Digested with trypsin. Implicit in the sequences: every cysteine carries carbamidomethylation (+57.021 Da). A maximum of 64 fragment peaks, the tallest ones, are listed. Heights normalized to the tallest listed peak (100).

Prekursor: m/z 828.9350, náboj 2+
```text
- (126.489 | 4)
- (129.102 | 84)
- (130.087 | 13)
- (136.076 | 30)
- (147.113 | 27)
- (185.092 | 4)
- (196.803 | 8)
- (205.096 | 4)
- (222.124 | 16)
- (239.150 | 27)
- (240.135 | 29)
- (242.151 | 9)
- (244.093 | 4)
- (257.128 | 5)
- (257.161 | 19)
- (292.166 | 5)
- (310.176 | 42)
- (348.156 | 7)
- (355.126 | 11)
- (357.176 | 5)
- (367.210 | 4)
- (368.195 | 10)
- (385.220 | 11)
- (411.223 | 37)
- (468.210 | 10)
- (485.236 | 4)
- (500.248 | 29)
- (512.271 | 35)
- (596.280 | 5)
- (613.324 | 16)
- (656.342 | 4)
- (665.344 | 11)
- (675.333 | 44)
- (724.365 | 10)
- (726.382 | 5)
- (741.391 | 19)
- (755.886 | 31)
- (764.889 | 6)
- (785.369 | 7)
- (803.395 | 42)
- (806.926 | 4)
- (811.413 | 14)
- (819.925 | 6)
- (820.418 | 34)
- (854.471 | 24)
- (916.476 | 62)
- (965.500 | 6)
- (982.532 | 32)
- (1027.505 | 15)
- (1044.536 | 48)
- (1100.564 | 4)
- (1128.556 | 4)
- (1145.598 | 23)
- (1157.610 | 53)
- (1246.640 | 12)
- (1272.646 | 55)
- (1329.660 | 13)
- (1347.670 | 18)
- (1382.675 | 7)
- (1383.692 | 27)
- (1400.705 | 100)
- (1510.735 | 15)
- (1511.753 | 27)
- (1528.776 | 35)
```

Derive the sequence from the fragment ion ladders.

Precursor neutral mass is 1655.855 Da (m/z 828.9350, charge state 2+).

y series read C-terminus first; origin at water plus a proton (19.018):
y1 147.113: +128.095 = K
y2 310.176: +163.063 = Y
y3 411.223: +101.047 = T
y4 512.271: +101.048 = T
y5 675.333: +163.062 = Y
y6 803.395: +128.062 = Q
y7 916.476: +113.081 = L/I
y8 1044.536: +128.060 = Q
y9 1157.610: +113.074 = L/I
y10 1272.646: +115.036 = D
y11 1400.705: +128.059 = Q
y12 1528.776: +128.071 = Q
Gap from the last y ion to MH+: 128.09 = K

b series, read from the N-terminus, starting from a proton (1.007):
b2 257.161: +256.154 = a gap, perhaps K + Q
b3 385.220: +128.059 = Q
b4 500.248: +115.028 = D
b5 613.324: +113.076 = L/I
b6 741.391: +128.067 = Q
b7 854.471: +113.080 = L/I
b8 982.532: +128.061 = Q
b9 1145.598: +163.066 = Y
b10 1246.640: +101.042 = T
b12 1510.735: +264.095 = a gap, perhaps T + Y
Final b -> MH+ less water: 128.12 = K

It matches KQQDLQLQYTTYK, which is 1655.852 Da by calculation. The mass differences alone cannot distinguish L from I.

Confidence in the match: 0.99
Interpreted peaks: 129.10 = y1-H2O | 130.09 = y1-NH3 | 136.08 = immonium Y | 147.11 = y1 | 239.15 = b2-H2O | 240.14 = b2-NH3 | 242.15 = int. LQ | 244.09 = int. QD | 257.16 = b2 | 292.17 = y2-H2O | 310.18 = y2 | 357.18 = int. QDL | 367.21 = b3-H2O | 368.20 = b3-NH3 | 385.22 = b3 | 411.22 = y3 | 485.24 = int. QQDL | 500.25 = b4 | 512.27 = y4 | 613.32 = b5 | 665.34 = b11-H2O++ | 675.33 = y5 | 724.37 = b6-NH3 | 741.39 = b6 | 755.89 = b12++ | 764.89 = y12++ | 803.40 = y6 | 819.93 = precursor-H2O++ | 820.42 = precursor-NH3++ | 854.47 = b7 | 916.48 = y7 | 965.50 = b8-NH3 | 982.53 = b8 | 1027.51 = y8-NH3 | 1044.54 = y8 | 1128.56 = b9-NH3 | 1145.60 = b9 | 1157.61 = y9 | 1246.64 = b10 | 1272.65 = y10 | 1329.66 = b11-H2O | 1382.68 = y11-H2O | 1383.69 = y11-NH3 | 1400.71 = y11 | 1510.74 = b12 | 1511.75 = y12-NH3 | 1528.78 = y12